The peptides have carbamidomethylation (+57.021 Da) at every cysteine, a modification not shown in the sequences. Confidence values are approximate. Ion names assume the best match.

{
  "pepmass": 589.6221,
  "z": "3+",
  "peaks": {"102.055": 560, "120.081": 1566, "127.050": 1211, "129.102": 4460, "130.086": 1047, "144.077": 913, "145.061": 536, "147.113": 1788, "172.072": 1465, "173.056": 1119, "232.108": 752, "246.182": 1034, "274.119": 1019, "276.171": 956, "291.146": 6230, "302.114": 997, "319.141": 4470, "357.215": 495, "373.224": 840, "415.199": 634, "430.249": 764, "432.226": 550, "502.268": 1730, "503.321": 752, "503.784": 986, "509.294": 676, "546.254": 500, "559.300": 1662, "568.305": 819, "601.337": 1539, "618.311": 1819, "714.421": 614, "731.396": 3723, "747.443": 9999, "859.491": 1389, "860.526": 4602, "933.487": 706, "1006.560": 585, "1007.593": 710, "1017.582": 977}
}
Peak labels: no ion series assigned
Best match: none found
Precursor neutral mass: 1765.844 Da

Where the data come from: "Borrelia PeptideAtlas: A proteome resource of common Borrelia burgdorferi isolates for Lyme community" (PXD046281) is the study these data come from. Biological source: Borreliella burgdorferi. The sample: run type: fraction series; strain: B31-5A4; extract: total proteome, high pH reversed-phase fractionation; fraction: fraction 8.